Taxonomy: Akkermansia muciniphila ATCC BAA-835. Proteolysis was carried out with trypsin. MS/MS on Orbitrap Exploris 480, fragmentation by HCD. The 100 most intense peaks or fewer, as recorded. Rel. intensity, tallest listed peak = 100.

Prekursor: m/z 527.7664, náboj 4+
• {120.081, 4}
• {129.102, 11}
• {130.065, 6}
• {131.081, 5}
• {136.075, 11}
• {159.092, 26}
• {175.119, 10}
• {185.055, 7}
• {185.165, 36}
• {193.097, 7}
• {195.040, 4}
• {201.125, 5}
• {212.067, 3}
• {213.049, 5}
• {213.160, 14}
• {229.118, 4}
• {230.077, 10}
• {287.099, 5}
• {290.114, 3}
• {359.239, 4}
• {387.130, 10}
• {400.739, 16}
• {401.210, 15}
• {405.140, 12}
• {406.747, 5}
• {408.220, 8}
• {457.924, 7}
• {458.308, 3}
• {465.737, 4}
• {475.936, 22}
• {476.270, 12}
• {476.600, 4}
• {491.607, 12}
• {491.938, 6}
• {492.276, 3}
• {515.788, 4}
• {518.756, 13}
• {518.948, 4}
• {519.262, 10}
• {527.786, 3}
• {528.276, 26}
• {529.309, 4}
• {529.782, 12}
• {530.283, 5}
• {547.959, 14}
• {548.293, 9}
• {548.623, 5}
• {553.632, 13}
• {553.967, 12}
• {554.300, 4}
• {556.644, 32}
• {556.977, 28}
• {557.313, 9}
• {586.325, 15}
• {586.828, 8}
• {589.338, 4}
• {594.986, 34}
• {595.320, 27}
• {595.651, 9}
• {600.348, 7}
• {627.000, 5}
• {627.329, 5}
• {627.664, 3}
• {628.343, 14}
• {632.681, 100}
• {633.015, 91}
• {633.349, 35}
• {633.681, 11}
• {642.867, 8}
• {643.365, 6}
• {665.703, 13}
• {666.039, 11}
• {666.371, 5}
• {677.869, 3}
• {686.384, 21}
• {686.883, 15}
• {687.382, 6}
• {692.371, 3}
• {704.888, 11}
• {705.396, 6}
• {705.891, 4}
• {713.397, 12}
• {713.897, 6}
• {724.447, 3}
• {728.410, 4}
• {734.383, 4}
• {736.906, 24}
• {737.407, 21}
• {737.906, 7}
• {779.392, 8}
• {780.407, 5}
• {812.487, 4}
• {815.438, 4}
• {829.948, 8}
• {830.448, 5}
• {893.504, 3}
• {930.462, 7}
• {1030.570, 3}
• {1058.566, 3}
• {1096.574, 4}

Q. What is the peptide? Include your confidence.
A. DNGYWTSLLKDSQAKPER (high)

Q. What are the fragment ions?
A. 136.075 imm. Y, 159.092 imm. W, 175.119 y1, 212.067 b2-H2O, 213.049 b2-NH3, 230.077 b2, 287.099 b3, 401.210 y3, 408.220 y7++, 457.924 y12+++, 465.737 y8++, 491.607 y13+++, 491.938 y13+++ isotope, 492.276 y13+++ 2nd isotope, 529.782 y9++, 530.283 y9++ isotope, 553.632 y14+++, 553.967 y14+++ isotope, 554.300 y14+++ 2nd isotope, 586.325 y10++, 586.828 y10++ isotope, 600.348 y5, 627.000 y16+++, 627.329 y16+++ isotope, 627.664 y16+++ 2nd isotope, 642.867 y11++, 643.365 y11++ isotope, 677.869 y12-NH3++, 686.384 y12++, 686.883 y12++ isotope, 687.382 y12++ 2nd isotope, 728.410 y6, 736.906 y13++, 737.407 y13++ isotope, 737.906 y13++ 2nd isotope, 815.438 y7, 829.948 y14++, 830.448 y14++ isotope, 930.462 y8, 1058.566 y9